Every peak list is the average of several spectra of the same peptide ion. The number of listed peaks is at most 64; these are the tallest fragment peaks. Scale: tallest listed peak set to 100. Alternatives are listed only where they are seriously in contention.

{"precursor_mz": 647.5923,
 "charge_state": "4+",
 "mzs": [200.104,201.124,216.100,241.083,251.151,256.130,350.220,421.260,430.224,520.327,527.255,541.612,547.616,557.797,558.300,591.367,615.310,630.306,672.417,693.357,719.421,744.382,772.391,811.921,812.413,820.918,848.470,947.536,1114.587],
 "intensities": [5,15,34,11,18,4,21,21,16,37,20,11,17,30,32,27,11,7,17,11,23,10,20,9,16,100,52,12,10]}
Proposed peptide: IHVAVAQEVPGTGVDTPEDLERVR, 0.99
Mods: none; Elemental formula: C111H183N33O38; Matched intensity: 89%; Bonds covered: 13 of 23; Source protein: 3-deoxy-manno-octulosonate cytidylyltransferase (kdsB, P04951); Position in protein: 221-244; Protein's organism: Escherichia coli; Stretches of unproven order: I1-H2, G11-T12, G13-V14, T16-D19, L20-R24
Fragment matches:
- 672.417: y5
- 1114.587: y9
- 557.797: y9 2+
- 615.310: y10 2+
- 693.357: y12 2+
- 772.391: y14 2+
- 820.918: y15 2+
- 547.616: y15 3+
- 251.151: b2
- 350.220: b3
- 421.260: b4
- 520.327: b5
- 591.367: b6
- 719.421: b7
- 848.470: b8
- 947.536: b9
- 811.921: y15-H2O 2+
- 812.413: y15-NH3 2+
- 200.104: AQ internal
- 216.100: GTG internal
- 256.130: PGT internal
- 527.255: PGTGVD internal
- 558.300: y9 2+ M+1

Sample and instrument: In terms of species, the sample is from Escherichia coli. Fragmentation = HCD.